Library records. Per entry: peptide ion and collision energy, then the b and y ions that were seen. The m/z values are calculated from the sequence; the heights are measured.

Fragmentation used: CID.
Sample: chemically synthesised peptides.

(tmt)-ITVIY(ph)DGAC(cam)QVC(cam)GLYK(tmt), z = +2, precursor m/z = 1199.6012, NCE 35
343.254 [2][b1] 376.276 [9][y1] 444.302 [11][b2] 539.339 [14][y2] 543.370 [18][b3] 628.820 [1][y8++]
652.423 [3][y3] 656.454 [16][b4] 709.445 [12][y4] 869.475 [29][y5] 871.878 [2][y12++] 899.484 [10][b5]
968.544 [13][y6] 977.954 [2][y14++] 1014.511 [86][b6] 1028.478 [2][y15++] 1071.532 [7][b7] 1096.602 [11][y7]
1142.570 [15][b8] 1256.633 [15][y8] 1302.600 [5][b9] 1327.670 [5][y9] 1384.691 [100][y10] 1430.659 [6][b10]
1499.718 [13][y11] 1529.727 [15][b11] 1689.758 [5][b12] 1742.748 [15][y12] 1746.779 [1][b13] 1855.832 [10][y13]
1859.863 [8][b14] 1954.901 [5][y14]

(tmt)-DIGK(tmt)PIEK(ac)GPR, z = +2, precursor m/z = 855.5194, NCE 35
329.193 [1][y3] 345.197 [7][b1] 458.281 [3][b2] 499.299 [18][y4] 515.303 [1][b3] 598.372 [3][y8++]
606.374 [2][b7++] 626.882 [5][y9++] 628.341 [3][y5] 683.424 [100][y10++] 691.426 [5][b8++] 719.937 [3][b9++]
741.425 [2][y6] 768.464 [4][b10++] 838.478 [22][y7] 872.561 [13][b4] 1082.697 [2][b6] 1195.736 [1][y8]
1211.740 [13][b7] 1252.757 [6][y9] 1365.842 [5][y10] 1381.846 [2][b8] 1438.867 [1][b9] 1535.920 [1][b10]

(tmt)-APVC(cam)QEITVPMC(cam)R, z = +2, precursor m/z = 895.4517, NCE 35
301.207 [21][b1] 398.260 [2][b2] 466.190 [1][y3] 497.328 [9][b3] 503.246 [5][y8++] 563.243 [95][y4]
657.359 [9][b4] 662.311 [16][y5] 696.825 [1][y11++] 745.352 [12][y12++] 763.359 [28][y6] 785.418 [10][b5]
876.443 [37][y7] 914.460 [26][b6] 1005.486 [16][y8] 1027.544 [19][b7] 1128.592 [24][b8] 1133.544 [13][y9]
1227.661 [39][b9] 1293.575 [19][y10] 1392.643 [3][y11] 1455.754 [3][b11] 1489.696 [100][y12] 1615.784 [5][b12]

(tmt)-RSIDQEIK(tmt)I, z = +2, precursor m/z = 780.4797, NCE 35
386.271 [4][b1] 489.360 [8][y2] 586.387 [3][b3] 587.848 [2][y8++] 602.444 [11][y3] 701.414 [100][b4]
714.932 [36][b8++] 731.486 [4][y4] 829.473 [2][b5] 859.545 [65][y5] 958.516 [9][b6] 974.572 [3][y6]
1071.600 [4][b7] 1087.656 [2][y7] 1174.688 [7][y8]